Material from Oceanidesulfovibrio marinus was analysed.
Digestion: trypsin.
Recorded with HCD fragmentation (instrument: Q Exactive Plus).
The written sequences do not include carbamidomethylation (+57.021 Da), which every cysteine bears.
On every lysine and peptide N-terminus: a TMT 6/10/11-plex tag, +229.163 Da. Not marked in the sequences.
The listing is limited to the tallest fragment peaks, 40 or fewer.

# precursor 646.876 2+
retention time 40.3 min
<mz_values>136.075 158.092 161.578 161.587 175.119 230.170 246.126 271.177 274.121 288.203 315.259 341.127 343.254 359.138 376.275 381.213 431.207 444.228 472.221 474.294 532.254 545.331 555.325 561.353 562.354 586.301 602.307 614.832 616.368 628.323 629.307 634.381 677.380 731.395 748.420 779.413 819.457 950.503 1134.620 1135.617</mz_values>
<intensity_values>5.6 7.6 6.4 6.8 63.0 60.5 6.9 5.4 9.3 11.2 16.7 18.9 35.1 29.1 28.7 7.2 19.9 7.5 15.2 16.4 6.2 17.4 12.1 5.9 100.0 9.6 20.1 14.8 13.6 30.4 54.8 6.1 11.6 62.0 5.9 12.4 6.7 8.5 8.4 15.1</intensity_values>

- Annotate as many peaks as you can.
  376.275: y1 | 562.354: y2 | 677.380: y3 | 748.420: y4 | 819.457: y5 | 950.503: y6 | 343.254: b1 | 474.294: b2 | 545.331: b3 | 616.368: b4 | 731.395: b5 | 315.259: a1 | 274.121: internal MAA | 230.170: intact tag

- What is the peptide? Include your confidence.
  LMAAN(+0.98)WK
Confidence: 99%

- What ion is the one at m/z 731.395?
  mz=731.395; ion=b5; description=the first 5 residues (LMAAN), charge 1+

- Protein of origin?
  Triosephosphate isomerase (tpiA, A0ABX6NBZ8), residues 4 to 10.

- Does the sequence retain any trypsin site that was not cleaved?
  No site was missed.

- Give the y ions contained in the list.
  y1, y2, y3, y4, y5 and y6.